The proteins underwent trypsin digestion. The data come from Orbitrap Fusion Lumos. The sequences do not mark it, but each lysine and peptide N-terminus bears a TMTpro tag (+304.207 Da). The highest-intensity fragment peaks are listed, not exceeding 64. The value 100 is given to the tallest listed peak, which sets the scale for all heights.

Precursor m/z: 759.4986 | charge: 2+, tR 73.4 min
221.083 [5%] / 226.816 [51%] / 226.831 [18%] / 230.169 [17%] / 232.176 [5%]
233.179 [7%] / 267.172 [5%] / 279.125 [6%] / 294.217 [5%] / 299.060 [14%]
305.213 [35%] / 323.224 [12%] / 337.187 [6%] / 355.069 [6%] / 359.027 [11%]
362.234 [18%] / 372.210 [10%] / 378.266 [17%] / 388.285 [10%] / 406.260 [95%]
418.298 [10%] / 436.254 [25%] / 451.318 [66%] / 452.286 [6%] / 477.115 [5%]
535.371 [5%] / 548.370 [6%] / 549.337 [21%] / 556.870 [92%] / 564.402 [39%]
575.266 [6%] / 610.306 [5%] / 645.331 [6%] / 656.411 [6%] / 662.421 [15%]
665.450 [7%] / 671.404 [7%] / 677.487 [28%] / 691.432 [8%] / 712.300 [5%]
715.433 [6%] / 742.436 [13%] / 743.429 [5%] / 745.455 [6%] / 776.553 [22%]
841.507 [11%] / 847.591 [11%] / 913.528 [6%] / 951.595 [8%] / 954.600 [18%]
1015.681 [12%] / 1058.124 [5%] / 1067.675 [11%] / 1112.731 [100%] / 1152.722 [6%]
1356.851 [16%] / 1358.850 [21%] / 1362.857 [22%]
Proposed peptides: {"TPPAAVLLK": 0.99}
PTMs: only the fixed ones | Chemical formula: C59[13C]14H126N12[15N]4O17 | Monoisotopic mass: 1516.9838 Da | Precursor mass error: -0.8 ppm | Share of listed intensity explained: 61% | Bond coverage: 7 of 8 | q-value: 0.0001 | Stretches of unproven order: P3-A4
Labelled peaks: whole tag at 305.213 | int. PPAA at 337.187 | a1 at 378.266 | b1 at 406.260 | int. PPAAV at 436.254 | y1 at 451.318 | int. PAAVL at 452.286 | int. PPAAVL at 549.337 | y8++ at 556.870 | y2 at 564.402 | b4 at 671.404 | y3 at 677.487 | b5 at 742.436 | y4 at 776.553 | b6 at 841.507 | y5 at 847.591 | y7 at 1015.681 | b8 at 1067.675 | y8 at 1112.731